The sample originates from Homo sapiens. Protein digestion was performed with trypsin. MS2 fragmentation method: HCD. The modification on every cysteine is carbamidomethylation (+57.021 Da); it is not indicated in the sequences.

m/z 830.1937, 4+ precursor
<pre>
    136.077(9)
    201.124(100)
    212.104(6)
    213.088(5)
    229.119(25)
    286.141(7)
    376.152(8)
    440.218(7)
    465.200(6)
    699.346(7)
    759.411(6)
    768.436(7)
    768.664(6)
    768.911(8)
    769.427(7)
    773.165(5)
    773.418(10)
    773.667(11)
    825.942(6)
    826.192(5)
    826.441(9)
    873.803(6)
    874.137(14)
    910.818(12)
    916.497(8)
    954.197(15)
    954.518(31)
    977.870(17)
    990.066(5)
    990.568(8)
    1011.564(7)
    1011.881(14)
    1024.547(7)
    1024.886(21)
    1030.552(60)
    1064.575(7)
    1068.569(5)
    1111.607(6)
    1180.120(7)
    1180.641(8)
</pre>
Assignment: DIGTAIQFLHSHNIAHRDVKPENLLYTSK
Certainty: 0.90
Also possible: none close
PTMs: none | Monoisotopic mass: 3316.7317 Da | Backbone bonds with an ion: 9 of 28 | Source protein: MAP kinase-activated protein kinase 3 (MAPKAPK3, Q16644) | Organism: Homo sapiens
Annotated peaks: 1064.58 (y9+), 1111.61 (y19++), 1180.12 (y20++), 873.80 (y22+++), 916.50 (y23+++), 954.20 (y24+++), 977.87 (y25+++), 1011.56 (y26+++), 1030.55 (y27+++), 773.17 (y27++++), 229.12 (b2+), 286.14 (b3+), 773.42 (y13-NH3++), 440.22 (b5-H2O+), 201.12 (a2+), 825.94 (precursor-NH3++++), 136.08 (Imm-Y), 826.19 (precursor-NH3++++ M+1), 826.44 (precursor-NH3++++ M+2), 874.14 (y22+++ M+1)